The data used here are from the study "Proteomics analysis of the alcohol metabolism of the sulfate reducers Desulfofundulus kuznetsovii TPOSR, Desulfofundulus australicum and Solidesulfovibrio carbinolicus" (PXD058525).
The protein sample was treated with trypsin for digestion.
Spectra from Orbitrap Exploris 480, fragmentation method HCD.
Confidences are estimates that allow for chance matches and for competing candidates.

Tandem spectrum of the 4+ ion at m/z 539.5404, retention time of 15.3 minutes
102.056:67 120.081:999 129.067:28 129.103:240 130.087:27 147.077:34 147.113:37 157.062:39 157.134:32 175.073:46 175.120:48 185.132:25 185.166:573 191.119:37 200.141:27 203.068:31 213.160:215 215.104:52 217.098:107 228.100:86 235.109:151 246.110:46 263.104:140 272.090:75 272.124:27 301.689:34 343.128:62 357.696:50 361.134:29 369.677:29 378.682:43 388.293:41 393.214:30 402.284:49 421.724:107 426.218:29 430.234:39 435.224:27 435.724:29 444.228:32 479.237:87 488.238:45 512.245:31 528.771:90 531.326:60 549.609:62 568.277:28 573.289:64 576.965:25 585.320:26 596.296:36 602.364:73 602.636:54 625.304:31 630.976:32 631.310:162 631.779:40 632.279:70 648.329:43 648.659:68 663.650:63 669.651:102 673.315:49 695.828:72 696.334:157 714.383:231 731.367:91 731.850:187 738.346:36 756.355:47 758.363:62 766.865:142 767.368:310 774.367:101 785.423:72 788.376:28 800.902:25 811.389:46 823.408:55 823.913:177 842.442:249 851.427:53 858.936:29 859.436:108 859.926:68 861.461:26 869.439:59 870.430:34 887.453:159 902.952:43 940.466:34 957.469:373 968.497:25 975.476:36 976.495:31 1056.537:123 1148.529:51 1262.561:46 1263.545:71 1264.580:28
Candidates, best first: not identified